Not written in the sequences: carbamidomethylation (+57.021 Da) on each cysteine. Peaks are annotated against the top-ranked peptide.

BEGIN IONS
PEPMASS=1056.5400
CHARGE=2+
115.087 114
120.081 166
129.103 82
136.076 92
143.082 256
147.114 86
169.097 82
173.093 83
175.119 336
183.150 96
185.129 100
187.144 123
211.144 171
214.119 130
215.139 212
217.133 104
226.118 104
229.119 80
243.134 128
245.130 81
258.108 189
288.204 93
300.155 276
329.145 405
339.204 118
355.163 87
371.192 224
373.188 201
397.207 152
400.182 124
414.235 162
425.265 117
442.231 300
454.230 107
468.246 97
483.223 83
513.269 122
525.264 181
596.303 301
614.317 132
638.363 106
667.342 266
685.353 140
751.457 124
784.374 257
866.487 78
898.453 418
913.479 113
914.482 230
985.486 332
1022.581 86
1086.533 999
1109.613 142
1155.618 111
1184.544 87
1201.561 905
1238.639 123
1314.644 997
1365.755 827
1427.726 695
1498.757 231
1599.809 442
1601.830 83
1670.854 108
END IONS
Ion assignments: 115.087 (a2) | 143.082 (b2) | 173.093 (int(AT)) | 175.119 (y1) | 185.129 (int(LA)) | 214.119 (b3) | 229.119 (int(DL)) | 258.108 (int(AAD)) | 288.204 (y2) | 300.155 (int(ADL)) | 329.145 (b4) | 371.192 (int(AADL)) | 414.235 (a5) | 425.265 (y3) | 442.231 (b5) | 513.269 (b6) | 596.303 (b7-H2O) | 614.317 (b7) | 667.342 (b8-H2O) | 685.353 (b8) | 784.374 (y6-NH3) | 898.453 (y7) | 985.486 (y8) | 1086.533 (y9) | 1184.544 (y10-NH3) | 1201.561 (y10) | 1314.644 (y11) | 1427.726 (y12) | 1498.757 (y13) | 1599.809 (y14) | 1670.854 (y15)
Peptide call: AAADLATALLDTSPW[+31.9898]SAHLR (85%) / none of these (15%)
Modified residues: dioxidation on W15
Chemical formula: C92H146N26O31
Calculated monoisotopic mass: 2111.0647 Da
Explained intensity: 66%
Precursor neutral mass: 2111.065 Da
Order not fixed by the main ion series: P14-A17

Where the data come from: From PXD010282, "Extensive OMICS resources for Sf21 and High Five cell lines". Species listed for the study: Spodoptera frugiperda and Trichoplusia ni. The proteins were cleaved with trypsin. Processing: isotope clusters collapsed and converted to charge 1; other peaks left as measured.